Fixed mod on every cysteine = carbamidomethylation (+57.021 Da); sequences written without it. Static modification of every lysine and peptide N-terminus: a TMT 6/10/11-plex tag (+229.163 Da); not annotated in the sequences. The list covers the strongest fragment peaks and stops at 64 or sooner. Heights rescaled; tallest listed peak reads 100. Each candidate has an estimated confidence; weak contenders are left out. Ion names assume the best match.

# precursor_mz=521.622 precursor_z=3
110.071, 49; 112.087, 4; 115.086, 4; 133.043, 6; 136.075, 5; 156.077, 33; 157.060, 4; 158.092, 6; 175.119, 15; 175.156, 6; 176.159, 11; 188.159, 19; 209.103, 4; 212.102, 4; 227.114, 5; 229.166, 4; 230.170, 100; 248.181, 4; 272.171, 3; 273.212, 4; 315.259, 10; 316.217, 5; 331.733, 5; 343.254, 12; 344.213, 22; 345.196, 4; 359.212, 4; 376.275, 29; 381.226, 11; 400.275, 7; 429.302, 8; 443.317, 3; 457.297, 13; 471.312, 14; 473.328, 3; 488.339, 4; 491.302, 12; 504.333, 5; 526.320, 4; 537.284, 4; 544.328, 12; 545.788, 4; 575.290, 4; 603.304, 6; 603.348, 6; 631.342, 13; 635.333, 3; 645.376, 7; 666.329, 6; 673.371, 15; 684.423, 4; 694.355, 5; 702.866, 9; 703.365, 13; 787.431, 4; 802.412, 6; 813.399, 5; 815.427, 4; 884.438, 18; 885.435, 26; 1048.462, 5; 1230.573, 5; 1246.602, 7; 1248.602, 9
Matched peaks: immonium R-NH3 = 112.087; whole tag = 230.170; a1 = 316.217; b1 = 344.213; y1 = 376.275; y4++ = 381.226; a2 = 429.302; b2 = 457.297; y2 = 491.302; b3-H2O = 526.320; b3 = 544.328; a4 = 645.376; b4 = 673.371; b5 = 802.412
Potential peptides:
#1 NLSEENRDK (prob. 0.99)
Chemical formula: C59[13C]8H113N17[15N]2O23
Calculated mass: 1561.8466 Da
Matched intensity: 37%
Backbone bonds with an ion: 7 of 8
Protein: GH3 domain-containing protein (GHDC, Q8N2G8)
Protein positions: 450-458
Protein's organism: Homo sapiens

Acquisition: The specimen is from Homo sapiens. Conditions of this sample: strain: KKU-213; material: biliary tract cancer cells; extract: whole proteome. Digest: trypsin. Analysis was carried out on Q Exactive.